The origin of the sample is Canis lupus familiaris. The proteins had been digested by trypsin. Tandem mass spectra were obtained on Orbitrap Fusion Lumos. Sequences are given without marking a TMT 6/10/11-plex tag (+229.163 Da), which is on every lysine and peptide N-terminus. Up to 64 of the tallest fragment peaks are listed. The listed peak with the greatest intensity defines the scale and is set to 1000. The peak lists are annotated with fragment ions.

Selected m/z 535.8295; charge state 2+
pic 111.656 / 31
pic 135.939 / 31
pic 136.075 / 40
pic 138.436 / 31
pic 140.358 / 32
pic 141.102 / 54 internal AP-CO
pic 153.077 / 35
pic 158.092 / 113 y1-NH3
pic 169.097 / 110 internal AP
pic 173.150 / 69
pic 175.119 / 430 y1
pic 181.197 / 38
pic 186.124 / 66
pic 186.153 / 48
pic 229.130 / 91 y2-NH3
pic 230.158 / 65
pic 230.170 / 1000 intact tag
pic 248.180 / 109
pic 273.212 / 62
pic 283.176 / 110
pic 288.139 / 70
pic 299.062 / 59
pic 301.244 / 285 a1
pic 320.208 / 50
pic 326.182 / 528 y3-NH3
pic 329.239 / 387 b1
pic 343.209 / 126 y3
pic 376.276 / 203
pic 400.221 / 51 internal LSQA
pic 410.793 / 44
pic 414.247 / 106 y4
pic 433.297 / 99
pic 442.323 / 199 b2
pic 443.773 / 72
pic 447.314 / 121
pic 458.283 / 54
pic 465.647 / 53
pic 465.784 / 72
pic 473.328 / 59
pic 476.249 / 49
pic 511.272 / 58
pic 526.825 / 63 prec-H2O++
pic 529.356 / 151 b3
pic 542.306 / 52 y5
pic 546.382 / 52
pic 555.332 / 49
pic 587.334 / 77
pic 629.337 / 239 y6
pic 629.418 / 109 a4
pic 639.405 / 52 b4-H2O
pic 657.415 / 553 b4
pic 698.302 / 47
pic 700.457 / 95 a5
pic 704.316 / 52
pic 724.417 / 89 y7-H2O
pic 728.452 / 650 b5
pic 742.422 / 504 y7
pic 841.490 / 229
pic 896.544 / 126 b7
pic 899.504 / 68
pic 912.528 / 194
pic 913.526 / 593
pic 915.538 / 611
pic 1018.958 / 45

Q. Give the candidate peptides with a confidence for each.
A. VLSQAPAR
Match confidence: 99%
Could also be: none close

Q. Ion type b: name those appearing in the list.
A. b1, b2, b3, b4, b5 and b7.

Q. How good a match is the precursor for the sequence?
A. Taking 535.8296 as the calculated m/z, the error equals -0.2 ppm.